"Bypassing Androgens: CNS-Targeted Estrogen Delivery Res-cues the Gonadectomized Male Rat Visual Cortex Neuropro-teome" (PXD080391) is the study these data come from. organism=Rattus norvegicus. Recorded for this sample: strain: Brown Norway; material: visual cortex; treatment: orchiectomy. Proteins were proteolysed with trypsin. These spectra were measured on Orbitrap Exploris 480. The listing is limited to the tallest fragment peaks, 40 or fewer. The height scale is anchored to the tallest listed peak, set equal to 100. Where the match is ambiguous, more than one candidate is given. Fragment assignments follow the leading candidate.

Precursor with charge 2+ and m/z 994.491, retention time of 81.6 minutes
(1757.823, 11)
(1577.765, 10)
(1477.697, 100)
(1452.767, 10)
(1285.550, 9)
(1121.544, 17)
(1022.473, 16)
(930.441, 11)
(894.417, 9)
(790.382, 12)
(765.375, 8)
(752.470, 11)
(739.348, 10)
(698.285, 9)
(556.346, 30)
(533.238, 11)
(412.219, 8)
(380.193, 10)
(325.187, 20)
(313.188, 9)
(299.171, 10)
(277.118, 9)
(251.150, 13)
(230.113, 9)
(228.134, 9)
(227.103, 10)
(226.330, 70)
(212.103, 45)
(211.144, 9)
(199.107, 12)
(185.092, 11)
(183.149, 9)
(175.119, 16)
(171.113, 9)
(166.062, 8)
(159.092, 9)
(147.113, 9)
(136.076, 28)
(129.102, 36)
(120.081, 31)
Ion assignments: y1+ +R at 175.119 | y7+ at 765.375 | y8+ +E at 894.417 | y9+ +Q at 1022.473 | y10+ +V at 1121.544 | y13+ +PC[+57.0215]V at 1477.697 | y13++ at 739.348 | b4-H2O+ at 380.193 | PNL internal at 325.187 | SPNL internal at 412.219
Candidate: VSPNLPC[+57.0215]VVQEGAMVMTR (prob. 90%)
Elemental formula: C83H142N24O26S3
Backbone bonds with an ion: 6 of 17
Protein's organism: Rattus norvegicus
Stretches of unproven order: V1-L5, P6-V8, G12-T17